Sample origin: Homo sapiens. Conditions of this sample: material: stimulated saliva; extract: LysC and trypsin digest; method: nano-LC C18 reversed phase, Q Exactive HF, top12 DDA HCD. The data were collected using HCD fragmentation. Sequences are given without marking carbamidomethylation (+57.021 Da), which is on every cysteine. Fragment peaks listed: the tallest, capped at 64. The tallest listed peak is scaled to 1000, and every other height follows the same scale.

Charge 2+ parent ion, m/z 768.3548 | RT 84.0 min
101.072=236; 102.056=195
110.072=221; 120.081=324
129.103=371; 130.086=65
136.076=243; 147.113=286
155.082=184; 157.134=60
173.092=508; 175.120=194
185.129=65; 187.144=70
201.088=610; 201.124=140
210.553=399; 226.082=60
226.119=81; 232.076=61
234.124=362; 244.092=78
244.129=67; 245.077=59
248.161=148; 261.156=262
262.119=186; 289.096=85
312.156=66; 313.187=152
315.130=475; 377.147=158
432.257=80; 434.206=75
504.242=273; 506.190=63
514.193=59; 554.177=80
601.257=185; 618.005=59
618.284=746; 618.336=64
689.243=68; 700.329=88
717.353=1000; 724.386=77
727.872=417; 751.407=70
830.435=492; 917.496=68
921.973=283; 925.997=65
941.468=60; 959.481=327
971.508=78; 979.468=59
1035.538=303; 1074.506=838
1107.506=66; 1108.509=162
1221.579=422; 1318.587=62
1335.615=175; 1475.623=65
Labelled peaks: y1 (147.113), y2 (261.156), y4 (504.242), y5 (618.284), y6 (717.353), y7 (830.435), y8 (959.481), y9 (1074.506), y10 (1221.579), y11 (1335.615), b2 (201.088), b3 (315.130), y1-H2O (129.103), y1-NH3 (130.086), y2-NH3 (244.129), y5-NH3 (601.257), y6-NH3 (700.329), y8-H2O (941.468), y11-NH3 (1318.587), b6-NH3 (689.243), a2 (173.092), int. EN-H2O (226.082), int. NF-CO (234.124), int. EN (244.092), int. DE (245.077), int. NF (262.119), int. NFD (377.147), int. ENFD (506.190), imm. E (102.056), imm. F (120.081)
Top hit: AENFDEIVNNENK
Posterior probability: 0.99
PTMs: none; Calculated monoisotopic mass: 1534.6900 Da; Precursor mass error: +3.3 ppm; Cleavages seen: 10 of 12; Protein: Protein disulfide-isomerase A3 (PDIA3, P30101)